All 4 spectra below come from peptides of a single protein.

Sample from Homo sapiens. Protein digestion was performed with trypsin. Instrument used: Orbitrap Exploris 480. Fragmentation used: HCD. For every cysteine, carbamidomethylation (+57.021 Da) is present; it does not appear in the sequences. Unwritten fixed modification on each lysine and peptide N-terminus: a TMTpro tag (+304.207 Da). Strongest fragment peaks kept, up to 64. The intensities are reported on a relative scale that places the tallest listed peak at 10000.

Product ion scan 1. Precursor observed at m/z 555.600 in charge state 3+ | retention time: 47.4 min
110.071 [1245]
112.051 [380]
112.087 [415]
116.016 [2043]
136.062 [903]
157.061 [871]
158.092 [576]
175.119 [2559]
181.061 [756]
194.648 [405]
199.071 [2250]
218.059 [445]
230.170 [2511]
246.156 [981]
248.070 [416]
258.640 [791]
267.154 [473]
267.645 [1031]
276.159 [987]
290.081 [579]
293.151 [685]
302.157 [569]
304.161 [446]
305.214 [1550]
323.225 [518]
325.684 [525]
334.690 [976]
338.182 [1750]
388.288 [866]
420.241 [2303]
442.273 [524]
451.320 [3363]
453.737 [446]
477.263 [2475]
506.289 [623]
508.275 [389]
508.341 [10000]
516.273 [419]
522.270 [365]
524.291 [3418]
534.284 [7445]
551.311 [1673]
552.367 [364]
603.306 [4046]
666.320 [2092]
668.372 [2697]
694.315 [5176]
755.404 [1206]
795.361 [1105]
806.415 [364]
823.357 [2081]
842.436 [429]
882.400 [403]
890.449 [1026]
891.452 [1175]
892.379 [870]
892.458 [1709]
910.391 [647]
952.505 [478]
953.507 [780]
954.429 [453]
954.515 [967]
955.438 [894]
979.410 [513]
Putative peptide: DGGCESSCGK [confident]
Fragment annotation: 218.059 is GC internal, 248.070 is SC internal, 290.081 is CE internal, 305.214 is cleaved tag, 334.690 is y3++, 420.241 is b1, 451.320 is y1, 477.263 is b2, 506.289 is a3, 508.341 is y2, 516.273 is b3-H2O, 534.284 is b3, 666.320 is a4, 668.372 is y3, 694.315 is b4, 755.404 is y4, 795.361 is a5, 823.357 is b5, 842.436 is y5, 882.400 is a6, 892.379 is b6-H2O, 910.391 is b6, 979.410 is b7-H2O

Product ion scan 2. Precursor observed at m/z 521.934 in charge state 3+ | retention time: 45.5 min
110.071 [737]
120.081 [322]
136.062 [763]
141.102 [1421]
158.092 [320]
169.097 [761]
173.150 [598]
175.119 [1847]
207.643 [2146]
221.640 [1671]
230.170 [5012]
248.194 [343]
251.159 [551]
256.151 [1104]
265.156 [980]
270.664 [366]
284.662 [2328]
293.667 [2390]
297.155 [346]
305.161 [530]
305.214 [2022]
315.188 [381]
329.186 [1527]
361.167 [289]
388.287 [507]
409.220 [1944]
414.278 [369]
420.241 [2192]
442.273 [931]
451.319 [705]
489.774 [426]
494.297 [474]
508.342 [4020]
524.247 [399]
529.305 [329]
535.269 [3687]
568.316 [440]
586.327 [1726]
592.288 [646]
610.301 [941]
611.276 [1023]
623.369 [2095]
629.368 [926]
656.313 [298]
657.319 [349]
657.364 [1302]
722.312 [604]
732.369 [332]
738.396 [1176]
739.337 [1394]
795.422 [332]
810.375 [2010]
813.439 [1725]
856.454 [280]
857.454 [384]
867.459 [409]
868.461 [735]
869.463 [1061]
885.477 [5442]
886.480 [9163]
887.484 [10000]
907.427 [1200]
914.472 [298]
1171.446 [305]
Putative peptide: HSGAPAQSDSFR [confident]
Fragment annotation: 110.071 is imm(H), 120.081 is imm(F), 158.092 is y1-NH3, 175.119 is y1, 221.640 is b1++, 256.151 is b2-H2O++, 265.156 is b2++, 284.662 is b3-H2O++, 293.667 is b3++, 297.155 is PAQ internal, 305.161 is y2-NH3, 305.214 is cleaved tag, 329.186 is b4++, 361.167 is y6-H2O++, 409.220 is y3, 414.278 is a1, 442.273 is b1, 524.247 is y4, 529.305 is b2, 568.316 is b3-H2O, 586.327 is b3, 611.276 is y5, 629.368 is a4, 657.364 is b4, 722.312 is y6-NH3, 739.337 is y6, 810.375 is y7, 907.427 is y8

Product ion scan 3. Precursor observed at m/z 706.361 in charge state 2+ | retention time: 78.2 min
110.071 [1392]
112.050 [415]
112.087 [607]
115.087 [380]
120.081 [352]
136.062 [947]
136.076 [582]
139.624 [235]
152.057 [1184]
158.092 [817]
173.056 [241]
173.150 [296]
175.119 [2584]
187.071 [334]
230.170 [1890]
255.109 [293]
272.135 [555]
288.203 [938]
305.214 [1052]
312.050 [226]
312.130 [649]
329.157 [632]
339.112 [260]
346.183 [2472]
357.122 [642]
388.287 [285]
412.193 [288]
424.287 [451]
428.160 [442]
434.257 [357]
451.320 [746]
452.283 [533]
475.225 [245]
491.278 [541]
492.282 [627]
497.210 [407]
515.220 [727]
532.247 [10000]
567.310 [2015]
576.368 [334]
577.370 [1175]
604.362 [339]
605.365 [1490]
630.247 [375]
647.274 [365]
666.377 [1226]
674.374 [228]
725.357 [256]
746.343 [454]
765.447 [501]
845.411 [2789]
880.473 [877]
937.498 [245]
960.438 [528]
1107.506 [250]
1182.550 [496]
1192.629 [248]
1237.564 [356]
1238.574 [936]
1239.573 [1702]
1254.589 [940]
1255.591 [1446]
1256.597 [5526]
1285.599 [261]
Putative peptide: FDVVDGEGNR [confident]
Fragment annotation: 112.087 is imm(R-NH3), 120.081 is imm(F), 158.092 is y1-NH3, 173.056 is DG internal, 175.119 is y1, 187.071 is GE internal, 272.135 is y2-NH3, 305.214 is cleaved tag, 329.157 is y3-NH3, 346.183 is y3, 424.287 is a1, 452.283 is b1, 475.225 is y4, 515.220 is y5-NH3, 532.247 is y5, 567.310 is b2, 630.247 is y6-NH3, 647.274 is y6, 666.377 is b3, 746.343 is y7, 765.447 is b4, 845.411 is y8, 880.473 is b5, 937.498 is b6, 960.438 is y9

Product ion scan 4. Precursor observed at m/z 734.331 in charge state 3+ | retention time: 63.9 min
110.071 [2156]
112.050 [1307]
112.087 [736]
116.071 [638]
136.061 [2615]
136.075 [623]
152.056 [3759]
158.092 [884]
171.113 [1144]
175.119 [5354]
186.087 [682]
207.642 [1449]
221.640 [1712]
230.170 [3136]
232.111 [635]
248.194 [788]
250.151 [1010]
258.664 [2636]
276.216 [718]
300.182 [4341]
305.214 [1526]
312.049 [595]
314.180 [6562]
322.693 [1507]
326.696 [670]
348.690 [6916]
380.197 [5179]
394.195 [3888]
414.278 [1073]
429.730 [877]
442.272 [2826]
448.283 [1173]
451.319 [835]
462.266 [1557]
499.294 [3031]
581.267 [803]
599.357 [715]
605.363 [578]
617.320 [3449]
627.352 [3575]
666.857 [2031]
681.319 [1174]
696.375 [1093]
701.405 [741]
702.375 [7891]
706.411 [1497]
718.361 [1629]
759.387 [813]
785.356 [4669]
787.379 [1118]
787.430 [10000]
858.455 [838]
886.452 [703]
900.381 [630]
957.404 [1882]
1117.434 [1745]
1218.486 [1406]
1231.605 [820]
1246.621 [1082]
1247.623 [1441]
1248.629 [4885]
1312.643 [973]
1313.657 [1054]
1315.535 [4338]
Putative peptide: HGQCVPTCGDGFYQDR [confident]
Fragment annotation: 110.071 is imm(H), 112.087 is imm(R-NH3), 136.075 is imm(Y), 158.092 is y1-NH3, 175.119 is y1, 221.640 is b1++, 250.151 is b2++, 305.214 is cleaved tag, 314.180 is b3++, 394.195 is b4++, 414.278 is a1, 442.272 is b1, 499.294 is b2, 581.267 is y4, 599.357 is a3, 627.352 is b3, 759.387 is a4, 785.356 is y6, 787.379 is b4, 858.455 is a5, 886.452 is b5, 900.381 is y7, 957.404 is y8, 1117.434 is y9, 1218.486 is y10, 1315.535 is y11

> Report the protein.
Extracellular matrix organizing protein FRAS1 (FRAS1, Q86XX4).